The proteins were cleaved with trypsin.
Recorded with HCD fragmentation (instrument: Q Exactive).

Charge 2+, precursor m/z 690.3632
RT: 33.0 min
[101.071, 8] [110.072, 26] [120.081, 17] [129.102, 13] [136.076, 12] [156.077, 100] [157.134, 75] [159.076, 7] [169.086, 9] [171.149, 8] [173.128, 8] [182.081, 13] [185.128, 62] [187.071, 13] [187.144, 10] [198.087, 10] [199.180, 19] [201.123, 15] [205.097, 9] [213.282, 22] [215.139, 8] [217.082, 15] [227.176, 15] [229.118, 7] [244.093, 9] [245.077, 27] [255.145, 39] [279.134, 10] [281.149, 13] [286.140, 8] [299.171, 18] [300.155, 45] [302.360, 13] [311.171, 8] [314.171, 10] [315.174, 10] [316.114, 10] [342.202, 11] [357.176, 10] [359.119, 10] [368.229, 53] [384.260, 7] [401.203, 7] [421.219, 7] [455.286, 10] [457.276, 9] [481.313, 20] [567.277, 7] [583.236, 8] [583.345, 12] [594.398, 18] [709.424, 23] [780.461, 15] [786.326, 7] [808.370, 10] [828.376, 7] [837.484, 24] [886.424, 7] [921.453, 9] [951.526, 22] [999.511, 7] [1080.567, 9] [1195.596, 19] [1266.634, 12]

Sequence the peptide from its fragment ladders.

The precursor has m/z 690.3632 and charge 2+, which gives a neutral mass of 1378.712 Da.

Beginning at water plus a proton (19.018), read the y ions from the C-terminus:
y1 156.077: +137.059 = H
y2 255.145: +99.068 = V
y3 368.229: +113.084 = L/I
y4 481.313: +113.084 = L/I
y5 594.398: +113.085 = L/I
y6 709.424: +115.026 = D
y7 780.461: +71.037 = A
y8 837.484: +57.023 = G
y9 951.526: +114.042 = N
y10 1080.567: +129.041 = E
y11 1195.596: +115.029 = D
y12 1266.634: +71.038 = A
Delta (MH+ - last y): 113.09 = L/I

Reading from the N-terminal end, the b series starts at a proton (1.007):
b2 185.128: +184.121 = a gap that could be A + L/I
b3 300.155: +115.027 = D
b? 786.326: +486.171 = an unresolved gap

The assignment is IADENGADLILVH, and calculation gives its mass as 1378.709 Da. The steps do not tell L from I, so the letters chosen there are not shown by the ladders.

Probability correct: 0.99
Labelled peaks: 110.072 is H immonium, 156.077 is y1, 157.134 is a2, 159.076 is int(AD-28), 185.128 is b2, 187.071 is int(AD), 199.180 is int(LI-28), 201.123 is int(DL-28), 217.082 is int(DE-28), 227.176 is int(LI), 229.118 is int(DL), 244.093 is int(EN), 245.077 is int(DE), 255.145 is y2, 300.155 is b3, 316.114 is int(ADE), 342.202 is int(DLI), 357.176 is int(GADL), 359.119 is int(DEN), 368.229 is y3, 455.286 is int(DLIL), 481.313 is y4, 583.236 is b6-17, 594.398 is y5, 709.424 is y6, 780.461 is y7, 786.326 is b8, 837.484 is y8, 951.526 is y9, 1080.567 is y10, 1195.596 is y11, 1266.634 is y12